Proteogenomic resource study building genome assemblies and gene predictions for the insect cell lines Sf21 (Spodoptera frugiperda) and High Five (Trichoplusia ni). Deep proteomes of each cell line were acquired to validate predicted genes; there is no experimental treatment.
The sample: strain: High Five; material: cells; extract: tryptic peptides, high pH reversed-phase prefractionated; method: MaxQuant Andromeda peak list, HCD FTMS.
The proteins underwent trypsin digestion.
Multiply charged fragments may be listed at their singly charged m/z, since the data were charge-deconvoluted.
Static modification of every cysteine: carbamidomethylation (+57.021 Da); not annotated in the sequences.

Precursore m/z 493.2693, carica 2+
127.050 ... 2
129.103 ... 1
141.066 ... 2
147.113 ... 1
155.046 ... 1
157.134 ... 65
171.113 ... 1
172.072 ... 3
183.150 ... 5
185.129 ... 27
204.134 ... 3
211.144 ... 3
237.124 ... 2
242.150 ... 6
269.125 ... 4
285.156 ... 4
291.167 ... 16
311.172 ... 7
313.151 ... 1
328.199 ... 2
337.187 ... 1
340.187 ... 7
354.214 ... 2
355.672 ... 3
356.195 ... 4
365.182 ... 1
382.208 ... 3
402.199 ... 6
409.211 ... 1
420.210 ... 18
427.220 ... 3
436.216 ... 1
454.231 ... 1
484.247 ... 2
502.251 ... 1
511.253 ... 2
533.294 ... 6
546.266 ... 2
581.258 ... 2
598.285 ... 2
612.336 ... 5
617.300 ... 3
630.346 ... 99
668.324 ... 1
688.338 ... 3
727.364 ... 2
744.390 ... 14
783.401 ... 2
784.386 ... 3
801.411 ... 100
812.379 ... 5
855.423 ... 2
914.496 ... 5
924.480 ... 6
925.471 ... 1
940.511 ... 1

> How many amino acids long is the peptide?
10 residues.

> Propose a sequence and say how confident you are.
ALGNPIESGK (99%)

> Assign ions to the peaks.
y1 (147.113), y2 (204.134), y3 (291.167), y4 (420.210), y5 (533.294), y6 (630.346), y7 (744.390), y8 (801.411), y9 (914.496), b2 (185.129), b3 (242.150), b4 (356.195), y1-18 (129.103), y4-18 (402.199), y6-18 (612.336), y7-17 (727.364), y8-18 (783.401), y8-17 (784.386), b5-17 (436.216), a2 (157.134), a4 (328.199), int(LG) (171.113), int(GN) (172.072), int(PI-28) (183.150), int(PI) (211.144), int(GNP) (269.125), int(LGN) (285.156), int(PIE) (340.187), int(LGNP) (382.208), int(PIES) (427.220), int(NPIE) (454.231)